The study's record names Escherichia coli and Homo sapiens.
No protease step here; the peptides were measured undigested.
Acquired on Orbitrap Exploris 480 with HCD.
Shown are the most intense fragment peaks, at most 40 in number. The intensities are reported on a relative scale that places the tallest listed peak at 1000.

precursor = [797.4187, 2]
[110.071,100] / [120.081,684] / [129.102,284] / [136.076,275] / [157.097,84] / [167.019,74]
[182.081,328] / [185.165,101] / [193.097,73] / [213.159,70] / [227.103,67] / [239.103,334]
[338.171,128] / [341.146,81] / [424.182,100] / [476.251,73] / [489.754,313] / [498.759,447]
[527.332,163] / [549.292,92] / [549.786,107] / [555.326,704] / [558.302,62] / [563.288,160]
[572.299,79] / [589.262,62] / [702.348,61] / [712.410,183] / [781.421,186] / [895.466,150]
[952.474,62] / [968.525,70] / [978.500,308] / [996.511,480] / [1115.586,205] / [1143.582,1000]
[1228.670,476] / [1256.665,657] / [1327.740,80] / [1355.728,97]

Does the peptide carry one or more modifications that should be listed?
Negative.

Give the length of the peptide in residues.
A total of 14 residues.

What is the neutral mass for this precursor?
M = (m/z − 1.00728) × 2 = 1592.823 Da.

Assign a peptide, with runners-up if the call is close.
RDGLLPENTFIVGY
How sure: confident

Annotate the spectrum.
m/z 120.081: F immonium
m/z 129.102: internal-VG-CO
m/z 136.076: Y immonium
m/z 157.097: internal-VG
m/z 182.081: y1
m/z 185.165: internal-IV-CO
m/z 213.159: internal-IV
m/z 227.103: internal-PE
m/z 239.103: y2
m/z 338.171: y3
m/z 341.146: internal-PEN
m/z 476.251: internal-NTFI
m/z 489.754: b9-H2O^2
m/z 498.759: b9^2
m/z 527.332: a5
m/z 555.326: b5
m/z 563.288: b10-H2O^2
m/z 572.299: b10^2
m/z 589.262: internal-PENTF
m/z 702.348: internal-PENTFI
m/z 781.421: b7
m/z 895.466: b8
m/z 978.500: b9-H2O
m/z 996.511: b9
m/z 1115.586: a10
m/z 1143.582: b10
m/z 1228.670: a11
m/z 1256.665: b11
m/z 1327.740: a12
m/z 1355.728: b12

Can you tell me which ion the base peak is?
m/z 1143.582 = b10; the first 10 residues (RDGLLPENTF), charge 1+.

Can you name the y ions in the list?
y1, y2 and y3.

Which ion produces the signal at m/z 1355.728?
Assignment for m/z 1355.728: b12, i.e. the first 12 residues (RDGLLPENTFIV), charge 1+.

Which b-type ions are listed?
b5, b7, b8, b9, b10, b11 and b12.